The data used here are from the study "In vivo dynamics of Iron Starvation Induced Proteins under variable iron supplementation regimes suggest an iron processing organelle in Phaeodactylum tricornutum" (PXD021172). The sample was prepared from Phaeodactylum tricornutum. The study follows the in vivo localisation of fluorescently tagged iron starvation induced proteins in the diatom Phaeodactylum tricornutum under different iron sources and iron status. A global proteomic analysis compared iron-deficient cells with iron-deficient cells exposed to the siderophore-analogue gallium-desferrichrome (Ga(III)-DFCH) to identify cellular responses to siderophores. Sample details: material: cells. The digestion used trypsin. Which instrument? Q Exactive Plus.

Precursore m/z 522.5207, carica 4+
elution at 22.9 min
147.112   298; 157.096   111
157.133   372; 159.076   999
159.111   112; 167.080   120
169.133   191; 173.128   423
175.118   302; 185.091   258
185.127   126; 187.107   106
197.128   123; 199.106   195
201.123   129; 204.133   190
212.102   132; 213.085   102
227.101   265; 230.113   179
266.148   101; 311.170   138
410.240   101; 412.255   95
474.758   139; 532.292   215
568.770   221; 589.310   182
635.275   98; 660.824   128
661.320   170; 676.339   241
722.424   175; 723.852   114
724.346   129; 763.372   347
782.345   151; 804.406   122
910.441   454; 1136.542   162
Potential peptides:
  SAAPSVKPVNPEFSSGPC(cam)KK (very high)
PTMs: carbamidomethylation on C18
Molecular formula: C91H147N25O29S
Theoretical neutral mass: 2086.0517 Da
Matched intensity: 65%
Bond coverage: 10 of 19
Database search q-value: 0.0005
Protein match: phosphoserine transaminase (PSAT, B7FRD6)
Location: 32-51
Measured neutral mass: 2086.054 Da
Termini: one end was not made by the enzyme
Residues whose order the peaks leave open: S1-A2, P4-K7, P8-N10, P11-E12, P17-K19
Explained peaks:
147.112   298 y_1; 157.096   111 int PS-28
157.133   372 ?; 159.076   999 b_2
159.111   112 int SV-28; 167.080   120 int PS-18
169.133   191 int PV-28; 173.128   423 ?
175.118   302 ?; 185.091   258 int PS
185.127   126 ?; 187.107   106 int SV
197.128   123 int PV; 199.106   195 int PE-28
201.123   129 ?; 204.133   190 ?
212.102   132 b_3-18; 213.085   102 ?
227.101   265 int PE; 230.113   179 b_3
266.148   101 ?; 311.170   138 int PVN
410.240   101 b_9-18(2+); 412.255   95 int PSVK
474.758   139 ?; 532.292   215 y_4
568.770   221 y_10(2+); 589.310   182 y_5
635.275   98 ?; 660.824   128 ?
661.320   170 ?; 676.339   241 y_6
722.424   175 ?; 723.852   114 y_13(2+)
724.346   129 ?; 763.372   347 y_7
782.345   151 ?; 804.406   122 ?
910.441   454 y_8; 1136.542   162 y_10